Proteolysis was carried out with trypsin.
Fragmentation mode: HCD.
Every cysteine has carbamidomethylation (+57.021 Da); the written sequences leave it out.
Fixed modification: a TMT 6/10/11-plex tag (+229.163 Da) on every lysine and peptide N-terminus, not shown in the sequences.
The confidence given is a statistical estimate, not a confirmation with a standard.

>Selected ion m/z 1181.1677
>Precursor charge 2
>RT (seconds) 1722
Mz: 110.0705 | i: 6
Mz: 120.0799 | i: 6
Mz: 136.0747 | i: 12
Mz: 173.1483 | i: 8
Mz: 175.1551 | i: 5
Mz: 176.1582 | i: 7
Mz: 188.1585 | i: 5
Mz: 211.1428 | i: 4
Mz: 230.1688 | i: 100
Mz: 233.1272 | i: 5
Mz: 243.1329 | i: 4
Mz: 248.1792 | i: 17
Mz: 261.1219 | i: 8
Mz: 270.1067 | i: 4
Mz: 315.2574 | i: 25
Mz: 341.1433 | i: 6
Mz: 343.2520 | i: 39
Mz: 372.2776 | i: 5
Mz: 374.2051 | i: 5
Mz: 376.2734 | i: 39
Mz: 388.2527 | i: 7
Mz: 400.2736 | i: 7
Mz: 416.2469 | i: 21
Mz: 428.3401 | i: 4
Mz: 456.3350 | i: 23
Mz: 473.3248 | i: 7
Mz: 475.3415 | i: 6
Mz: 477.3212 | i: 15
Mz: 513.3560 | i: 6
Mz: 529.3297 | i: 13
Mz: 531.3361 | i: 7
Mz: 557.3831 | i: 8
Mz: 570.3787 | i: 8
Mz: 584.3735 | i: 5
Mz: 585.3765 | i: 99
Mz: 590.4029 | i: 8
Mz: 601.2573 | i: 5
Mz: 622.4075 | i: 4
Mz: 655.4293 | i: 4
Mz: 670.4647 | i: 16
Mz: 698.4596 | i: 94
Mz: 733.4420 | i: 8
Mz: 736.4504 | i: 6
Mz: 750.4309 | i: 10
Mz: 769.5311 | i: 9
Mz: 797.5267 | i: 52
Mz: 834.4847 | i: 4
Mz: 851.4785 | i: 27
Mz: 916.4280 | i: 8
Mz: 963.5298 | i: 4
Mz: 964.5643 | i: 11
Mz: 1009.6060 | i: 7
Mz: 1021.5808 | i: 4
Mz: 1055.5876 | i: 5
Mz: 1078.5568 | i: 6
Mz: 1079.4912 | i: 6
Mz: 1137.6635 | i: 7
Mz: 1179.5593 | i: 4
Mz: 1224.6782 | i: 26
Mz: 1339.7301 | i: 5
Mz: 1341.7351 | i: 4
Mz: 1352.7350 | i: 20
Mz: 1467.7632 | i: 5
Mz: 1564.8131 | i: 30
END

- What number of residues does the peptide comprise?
  17 amino acid residues.

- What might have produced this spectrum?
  {"IIELVPDGAPYITCITK": "confident, 99%"}

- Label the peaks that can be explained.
  376.27 -> y1, 477.32 -> y2, 590.40 -> y3, 750.43 -> y4, 851.48 -> y5, 964.56 -> y6, 1224.68 -> y8, 1352.74 -> y10, 1467.76 -> y11, 1564.81 -> y12, 343.25 -> b1, 456.34 -> b2, 585.38 -> b3, 698.46 -> b4, 797.53 -> b5, 1009.61 -> b7, 1137.66 -> b9, 315.26 -> a1, 428.34 -> a2, 557.38 -> a3, 670.46 -> a4, 769.53 -> a5, 233.13 -> int PY-CO, 243.13 -> int IE, 261.12 -> int PY, 270.11 -> int PDG, 341.14 -> int PDGA, 374.21 -> int PYI, 601.26 -> int PDGAPY, 136.07 -> immonium Y, 230.17 -> cleaved tag